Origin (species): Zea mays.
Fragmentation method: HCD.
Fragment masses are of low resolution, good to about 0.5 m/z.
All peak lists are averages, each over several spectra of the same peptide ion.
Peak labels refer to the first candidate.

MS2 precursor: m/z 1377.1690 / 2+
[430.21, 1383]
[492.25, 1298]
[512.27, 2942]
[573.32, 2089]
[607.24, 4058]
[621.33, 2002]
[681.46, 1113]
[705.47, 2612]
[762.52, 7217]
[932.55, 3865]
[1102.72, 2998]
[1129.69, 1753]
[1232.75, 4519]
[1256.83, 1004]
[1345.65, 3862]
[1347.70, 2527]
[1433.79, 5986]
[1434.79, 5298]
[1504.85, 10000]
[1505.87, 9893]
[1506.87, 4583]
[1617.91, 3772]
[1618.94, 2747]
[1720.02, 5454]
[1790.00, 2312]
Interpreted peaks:
- b5, 573.32
- y6, 705.47
- y7, 762.52
- y9, 932.55
- y11, 1102.72
- y14, 1433.79
- y14 isotope, 1434.79
- y15, 1504.85
- y15 isotope, 1505.87
- y16, 1617.91
- y16 isotope, 1618.94
- y18, 1790.00
Possible peptides:
* VAIC(+57.02)EM(+15.99)PFATIASDELGGLGGTC(+57.02)VLR	probable, 90%
Formula: C117H193N31O39S3 | Monoisotopic mass: 2752.3234 Da | Matched intensity: 62% | Bonds covered: 9 of 25